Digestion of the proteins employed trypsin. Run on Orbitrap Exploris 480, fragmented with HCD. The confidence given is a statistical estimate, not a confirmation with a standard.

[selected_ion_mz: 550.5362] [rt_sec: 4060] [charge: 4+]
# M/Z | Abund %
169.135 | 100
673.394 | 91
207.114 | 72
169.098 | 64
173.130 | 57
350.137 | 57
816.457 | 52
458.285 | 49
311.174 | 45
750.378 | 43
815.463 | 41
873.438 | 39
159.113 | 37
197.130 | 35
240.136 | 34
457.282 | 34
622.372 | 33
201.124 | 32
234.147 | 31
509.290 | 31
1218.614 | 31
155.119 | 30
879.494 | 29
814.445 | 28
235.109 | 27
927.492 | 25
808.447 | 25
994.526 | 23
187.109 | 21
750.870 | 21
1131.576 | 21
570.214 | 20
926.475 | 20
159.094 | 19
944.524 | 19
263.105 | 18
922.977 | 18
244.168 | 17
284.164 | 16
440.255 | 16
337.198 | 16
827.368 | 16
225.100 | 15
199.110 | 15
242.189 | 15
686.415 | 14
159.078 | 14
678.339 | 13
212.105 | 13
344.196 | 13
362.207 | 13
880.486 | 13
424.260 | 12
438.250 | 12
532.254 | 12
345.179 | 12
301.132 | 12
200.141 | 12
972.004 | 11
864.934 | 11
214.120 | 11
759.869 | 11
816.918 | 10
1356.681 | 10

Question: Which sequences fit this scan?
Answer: VSAPVNLYHSHDAWLAH[+57.0215]PK
ID confidence: strong

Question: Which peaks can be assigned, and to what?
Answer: 159.094: imm. W, 159.113: a_2, 169.098: b_2-H2O, 187.109: b_2, 240.136: b_3-H2O, 244.168: y_2, 311.174: internal-PVN, 424.260: internal-PVNL, 438.250: y_3, 440.255: y_7(2+), 509.290: y_4, 622.372: y_5, 678.339: y_11(2+), 750.870: y_12-H2O(2+), 759.869: y_12(2+), 808.447: y_6, 864.934: y_14-NH3(2+), 873.438: y_14(2+), 879.494: y_7, 922.977: y_15(2+), 994.526: y_8, 1131.576: y_9, 1218.614: y_10

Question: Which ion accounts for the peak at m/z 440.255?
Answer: m/z 440.255 = y_7(2+); the last 7 residues (AWLAHPK), charge 2+.

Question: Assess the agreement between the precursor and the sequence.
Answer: theoretical_mz=550.5328; error=+6.2 ppm.

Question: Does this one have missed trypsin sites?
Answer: No, none.